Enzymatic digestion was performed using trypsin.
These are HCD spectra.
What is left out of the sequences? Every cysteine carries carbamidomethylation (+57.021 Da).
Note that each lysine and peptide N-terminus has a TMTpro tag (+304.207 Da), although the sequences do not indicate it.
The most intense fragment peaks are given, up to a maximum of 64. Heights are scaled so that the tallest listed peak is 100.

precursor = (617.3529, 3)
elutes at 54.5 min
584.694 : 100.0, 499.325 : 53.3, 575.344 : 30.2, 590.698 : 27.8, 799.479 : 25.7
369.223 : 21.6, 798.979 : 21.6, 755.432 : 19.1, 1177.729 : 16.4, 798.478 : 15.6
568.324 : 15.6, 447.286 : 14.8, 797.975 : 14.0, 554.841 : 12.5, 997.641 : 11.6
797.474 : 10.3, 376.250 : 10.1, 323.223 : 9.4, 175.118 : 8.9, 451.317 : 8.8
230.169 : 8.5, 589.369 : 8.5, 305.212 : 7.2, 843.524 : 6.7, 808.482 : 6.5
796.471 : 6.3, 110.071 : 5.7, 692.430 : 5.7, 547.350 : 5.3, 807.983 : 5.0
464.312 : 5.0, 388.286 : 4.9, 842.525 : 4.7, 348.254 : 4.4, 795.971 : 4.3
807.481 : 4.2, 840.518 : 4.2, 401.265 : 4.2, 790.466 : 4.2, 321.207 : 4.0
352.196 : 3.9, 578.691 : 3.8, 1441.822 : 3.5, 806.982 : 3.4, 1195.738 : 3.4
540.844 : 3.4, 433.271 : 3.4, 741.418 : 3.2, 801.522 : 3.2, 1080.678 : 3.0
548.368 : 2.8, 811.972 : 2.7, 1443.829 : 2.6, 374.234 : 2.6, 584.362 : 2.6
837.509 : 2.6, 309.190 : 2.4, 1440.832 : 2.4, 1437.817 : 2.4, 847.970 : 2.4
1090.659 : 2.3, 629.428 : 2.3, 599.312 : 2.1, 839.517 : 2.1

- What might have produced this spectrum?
  AAQPT[+79.9663]PVKPPR
Confidence: very strong

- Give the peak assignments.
  584.694 -> p-H3PO4³⁺; 499.325 -> y6²⁺; 575.344 -> b3; 369.223 -> y3; 755.432 -> b5-H3PO4; 1177.729 -> y8-H3PO4; 447.286 -> b2; 997.641 -> y6; 376.250 -> b1; 175.118 -> y1; 589.369 -> y8-H3PO4²⁺; 305.212 -> whole tag; 692.430 -> b8-H3PO4²⁺; 547.350 -> a3; 348.254 -> a1; 401.265 -> y4²⁺; 352.196 -> y3-NH3; 540.844 -> y7-H3PO4²⁺; 741.418 -> b8²⁺; 801.522 -> y4; 1080.678 -> y7-H3PO4; 629.428 -> int(PVK)

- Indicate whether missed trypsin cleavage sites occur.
  Missed sites: 0.

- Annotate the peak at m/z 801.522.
  The peak at m/z 801.522 is the ion y4, which here means the last 4 residues (KPPR), charge 1+.